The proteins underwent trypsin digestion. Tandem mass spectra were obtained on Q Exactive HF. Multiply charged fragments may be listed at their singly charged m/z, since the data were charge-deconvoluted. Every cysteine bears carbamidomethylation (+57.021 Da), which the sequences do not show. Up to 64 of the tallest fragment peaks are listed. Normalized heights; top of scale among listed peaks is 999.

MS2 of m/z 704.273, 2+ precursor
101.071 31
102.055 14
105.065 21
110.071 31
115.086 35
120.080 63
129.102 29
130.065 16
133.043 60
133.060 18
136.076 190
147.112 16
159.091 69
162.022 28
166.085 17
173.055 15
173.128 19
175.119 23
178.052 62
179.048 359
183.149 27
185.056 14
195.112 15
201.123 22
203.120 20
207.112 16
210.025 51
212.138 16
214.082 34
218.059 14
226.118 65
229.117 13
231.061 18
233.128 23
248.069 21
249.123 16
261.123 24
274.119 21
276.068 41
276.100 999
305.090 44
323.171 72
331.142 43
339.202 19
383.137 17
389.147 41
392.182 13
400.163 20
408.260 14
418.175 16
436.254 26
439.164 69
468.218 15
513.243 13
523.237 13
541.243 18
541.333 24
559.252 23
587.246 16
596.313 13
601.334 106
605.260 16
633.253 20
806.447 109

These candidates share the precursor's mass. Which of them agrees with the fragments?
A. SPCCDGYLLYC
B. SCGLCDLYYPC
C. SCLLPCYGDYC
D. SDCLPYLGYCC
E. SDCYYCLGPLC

Candidate B, SCGLCDLYYPC.

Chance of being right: 0.99
Peak identities:
ion	m/z
C(cam) immonium	133.043
Y immonium	136.076
y1+	179.048
internal DL-CO	201.123
internal CG	218.059
internal DL	229.117
internal YP-CO	233.128
b2+	248.069
internal YP	261.123
internal LC	274.119
y2+	276.100
b3+	305.090
internal CGL	331.142
internal LCD	389.147
internal DLY	392.182
b4-H2O+	400.163
b4+	418.175
y3+	439.164